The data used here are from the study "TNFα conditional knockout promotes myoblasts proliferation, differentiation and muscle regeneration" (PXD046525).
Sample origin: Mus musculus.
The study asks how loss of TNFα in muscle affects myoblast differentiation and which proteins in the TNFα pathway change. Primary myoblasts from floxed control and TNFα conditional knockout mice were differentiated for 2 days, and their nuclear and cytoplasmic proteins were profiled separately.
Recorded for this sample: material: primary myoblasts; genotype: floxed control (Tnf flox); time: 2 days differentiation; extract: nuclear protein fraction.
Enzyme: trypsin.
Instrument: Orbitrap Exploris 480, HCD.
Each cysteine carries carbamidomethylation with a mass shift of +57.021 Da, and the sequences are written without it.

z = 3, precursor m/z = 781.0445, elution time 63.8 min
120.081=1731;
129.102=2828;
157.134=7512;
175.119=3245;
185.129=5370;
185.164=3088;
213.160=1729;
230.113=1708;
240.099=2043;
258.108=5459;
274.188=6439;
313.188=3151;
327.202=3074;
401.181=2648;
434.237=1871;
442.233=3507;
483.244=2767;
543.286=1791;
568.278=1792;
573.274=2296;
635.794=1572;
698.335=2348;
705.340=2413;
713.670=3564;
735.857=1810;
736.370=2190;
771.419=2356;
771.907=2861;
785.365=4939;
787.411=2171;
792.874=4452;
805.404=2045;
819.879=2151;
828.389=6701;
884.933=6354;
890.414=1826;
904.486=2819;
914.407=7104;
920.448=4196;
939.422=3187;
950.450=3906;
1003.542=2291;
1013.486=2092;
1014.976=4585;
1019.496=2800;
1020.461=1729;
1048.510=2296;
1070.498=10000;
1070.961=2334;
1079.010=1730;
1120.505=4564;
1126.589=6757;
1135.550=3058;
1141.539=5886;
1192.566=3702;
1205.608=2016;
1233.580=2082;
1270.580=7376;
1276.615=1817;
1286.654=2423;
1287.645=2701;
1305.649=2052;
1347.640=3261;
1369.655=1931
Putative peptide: ALQEMLANTVEAGVESSQGGGHR (prob. 0.99)
Modified residues: none | Mass error: -0.5 ppm | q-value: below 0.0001 | Source protein: Ryanodine receptor 1 (Ryr1, E9PZQ0) | Residues: 78-100 | Species: Mus musculus | Neutral mass: 2340.112 Da | Stretches of unproven order: S17-Q18, G19-H22
Labelled peaks: a2 = 157.134, y1 = 175.119, b2 = 185.129, int(QE-CO) = 230.113, int(QE-H2O) = 240.099, int(QE) = 258.108, b3 = 313.188, b4 = 442.233, y5 = 483.244, b5 = 573.274, y13^2 = 635.794, y7 = 698.335, y15^2 = 735.857, y8 = 785.365, y16^2 = 792.874, y17-NH3^2 = 819.879, y17^2 = 828.389, y18^2 = 884.933, y9 = 914.407, y19^2 = 950.450, y10 = 1013.486, y20^2 = 1014.976, y11 = 1070.498, y21^2 = 1079.010, y22^2 = 1135.550, y12 = 1141.539, y13 = 1270.580, y14 = 1369.655
Probably mixed in: IVNLTENAGYYFR (2+), giving b2 = 213.160, b3 = 327.202, y5 = 705.340, y7 = 890.414, y9 = 1120.505, y11 = 1347.640